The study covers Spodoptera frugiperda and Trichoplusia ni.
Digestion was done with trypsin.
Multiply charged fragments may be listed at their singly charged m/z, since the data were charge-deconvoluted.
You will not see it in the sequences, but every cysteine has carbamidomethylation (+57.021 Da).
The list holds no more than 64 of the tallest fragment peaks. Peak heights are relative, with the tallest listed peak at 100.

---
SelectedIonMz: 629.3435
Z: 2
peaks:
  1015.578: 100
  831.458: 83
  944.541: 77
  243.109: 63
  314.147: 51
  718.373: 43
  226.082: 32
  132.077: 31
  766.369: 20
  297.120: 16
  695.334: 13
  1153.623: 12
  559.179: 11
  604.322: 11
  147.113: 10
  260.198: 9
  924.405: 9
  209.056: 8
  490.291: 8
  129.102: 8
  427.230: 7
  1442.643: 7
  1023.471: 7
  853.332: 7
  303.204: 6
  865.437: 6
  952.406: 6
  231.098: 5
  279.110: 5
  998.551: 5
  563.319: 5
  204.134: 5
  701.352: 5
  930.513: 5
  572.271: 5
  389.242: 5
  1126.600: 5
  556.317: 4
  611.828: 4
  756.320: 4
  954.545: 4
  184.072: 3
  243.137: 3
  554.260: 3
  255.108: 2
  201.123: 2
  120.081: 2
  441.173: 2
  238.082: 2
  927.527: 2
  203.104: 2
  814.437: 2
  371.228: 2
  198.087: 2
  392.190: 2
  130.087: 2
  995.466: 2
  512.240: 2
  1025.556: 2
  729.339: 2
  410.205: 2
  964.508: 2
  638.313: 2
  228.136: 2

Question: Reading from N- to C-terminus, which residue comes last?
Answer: Lysine, written K.

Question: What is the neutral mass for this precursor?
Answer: 1256.672 Da, where the mass equals 2 times (m/z − 1.00728).

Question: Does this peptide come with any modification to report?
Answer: No modification to report.

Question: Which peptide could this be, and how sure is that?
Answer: NQALLNNTELK (confidence 99%)

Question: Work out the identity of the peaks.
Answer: 147.113 [y1+ +K], 260.198 [y2+ +L], 389.242 [y3+ +E], 490.291 [y4+ +T], 718.373 [y6+ +NN], 831.458 [y7+ +L], 944.541 [y8+ +L], 1015.578 [y9+ +A], 243.109 [b2+ +NQ], 314.147 [b3+ +A], 427.230 [b4+ +L], 129.102 [y1-H2O+], 130.087 [y1-NH3+], 371.228 [y3-H2O+], 701.352 [y6-NH3+], 814.437 [y7-NH3+], 998.551 [y9-NH3+], 563.319 [y10-H2O++], 226.082 [b2-NH3+], 297.120 [b3-NH3+], 410.205 [b4-NH3+], 203.104 [int. TE-CO], 228.136 [int. LN], 231.098 [int. TE]

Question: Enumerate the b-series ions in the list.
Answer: b2, b3 and b4.